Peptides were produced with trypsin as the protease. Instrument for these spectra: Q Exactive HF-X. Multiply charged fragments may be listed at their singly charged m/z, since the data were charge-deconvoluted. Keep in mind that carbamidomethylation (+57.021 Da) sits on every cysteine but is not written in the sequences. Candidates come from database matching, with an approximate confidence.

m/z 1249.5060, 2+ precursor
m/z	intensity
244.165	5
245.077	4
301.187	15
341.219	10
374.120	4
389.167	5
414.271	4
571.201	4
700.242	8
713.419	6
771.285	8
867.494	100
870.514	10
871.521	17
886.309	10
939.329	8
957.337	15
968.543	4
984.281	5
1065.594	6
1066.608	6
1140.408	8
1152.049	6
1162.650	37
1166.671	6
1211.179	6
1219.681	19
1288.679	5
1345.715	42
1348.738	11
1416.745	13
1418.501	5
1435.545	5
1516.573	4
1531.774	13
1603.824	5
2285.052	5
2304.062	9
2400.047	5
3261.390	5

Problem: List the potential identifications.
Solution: DEEQS[+79.9663]EADAGS[+79.9663]GPPTPGPTTLGPK
P(correct): 0.99
Other contenders: n/a

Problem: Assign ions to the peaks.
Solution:
y2 244.17
y3 301.19
y4 414.27
y7 713.42
y9 867.49
y10 968.54
y11 1065.59
y12 1162.65
b2 245.08
b3 374.12
b8 984.28
y14-H3PO4 1288.68
y15-H3PO4 1345.72
y16-H3PO4 1416.75
y17-H3PO4 1531.77
b5-H3PO4 571.20
b6-H3PO4 700.24
b7-H3PO4 771.29
b8-H3PO4 886.31
b9-H3PO4 957.34

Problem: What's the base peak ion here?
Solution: The annotation at m/z 867.494 is y9, which stands for the last 9 residues (PGPTTLGPK), charge 1+.

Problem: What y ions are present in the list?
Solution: y2, y3, y4, y7, y9, y10, y11 and y12.

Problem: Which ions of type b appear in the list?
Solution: b2, b3 and b8.

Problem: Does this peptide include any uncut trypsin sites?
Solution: Missed cleavages: none.